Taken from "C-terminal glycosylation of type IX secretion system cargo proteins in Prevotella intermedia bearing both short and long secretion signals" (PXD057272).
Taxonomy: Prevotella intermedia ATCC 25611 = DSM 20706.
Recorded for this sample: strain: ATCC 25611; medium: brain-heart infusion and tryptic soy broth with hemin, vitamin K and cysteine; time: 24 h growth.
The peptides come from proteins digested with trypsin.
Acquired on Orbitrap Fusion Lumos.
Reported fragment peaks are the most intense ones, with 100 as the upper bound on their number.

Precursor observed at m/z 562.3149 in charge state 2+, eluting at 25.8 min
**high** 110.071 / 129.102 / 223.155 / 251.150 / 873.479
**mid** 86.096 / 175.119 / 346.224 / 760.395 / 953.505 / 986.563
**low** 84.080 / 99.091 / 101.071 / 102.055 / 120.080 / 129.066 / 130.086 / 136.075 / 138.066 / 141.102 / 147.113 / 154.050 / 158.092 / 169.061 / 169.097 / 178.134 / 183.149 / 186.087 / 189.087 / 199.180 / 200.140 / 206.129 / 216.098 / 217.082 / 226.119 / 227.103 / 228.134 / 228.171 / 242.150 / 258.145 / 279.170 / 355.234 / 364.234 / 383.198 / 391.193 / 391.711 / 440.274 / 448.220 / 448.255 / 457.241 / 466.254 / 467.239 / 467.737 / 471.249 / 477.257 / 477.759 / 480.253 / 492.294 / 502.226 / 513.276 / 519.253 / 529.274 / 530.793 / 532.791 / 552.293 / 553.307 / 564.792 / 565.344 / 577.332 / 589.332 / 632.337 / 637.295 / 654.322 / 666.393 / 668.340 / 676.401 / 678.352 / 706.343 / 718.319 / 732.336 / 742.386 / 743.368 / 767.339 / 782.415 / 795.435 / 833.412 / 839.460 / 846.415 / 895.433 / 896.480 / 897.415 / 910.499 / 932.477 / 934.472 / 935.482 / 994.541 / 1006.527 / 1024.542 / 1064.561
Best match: HIIQIQTDR
Conf.: almost certain, 99%
Close rivals: none found
Modified residues: none
Formula: C48H82N16O15
Theoretical neutral mass: 1122.6146 Da
Precursor error: +0.6 ppm
Matched intensity: 56%
Bonds covered: 7 of 8
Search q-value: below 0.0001
Precursor neutral mass: 1122.615 Da
Matched peaks: [(86.096, "imm L/I"), (101.071, "imm Q"), (110.071, "imm H"), (158.092, "y1-NH3+"), (175.119, "y1+"), (223.155, "a2+"), (242.150, "IQ internal"), (251.150, "b2+"), (346.224, "b3-H2O+"), (355.234, "IIQ internal"), (364.234, "b3+"), (391.193, "y3+"), (466.254, "b8-H2O++"), (492.294, "b4+"), (502.226, "y4-NH3+"), (519.253, "y4+"), (553.307, "precursor-H2O++"), (632.337, "y5+"), (742.386, "y6-H2O+"), (743.368, "y6-NH3+"), (760.395, "y6+"), (873.479, "y7+"), (932.477, "b8-NH3+"), (986.563, "y8+")]
Likely interfering peptide: SELNLAM[Oxidation]AYVHHKR, charge 3, m/z 562.29; its peaks: b2+ 217.082, y3+ 440.274, y4+ 577.332, y5+ 676.401, y6+ 839.460, y7+ 910.499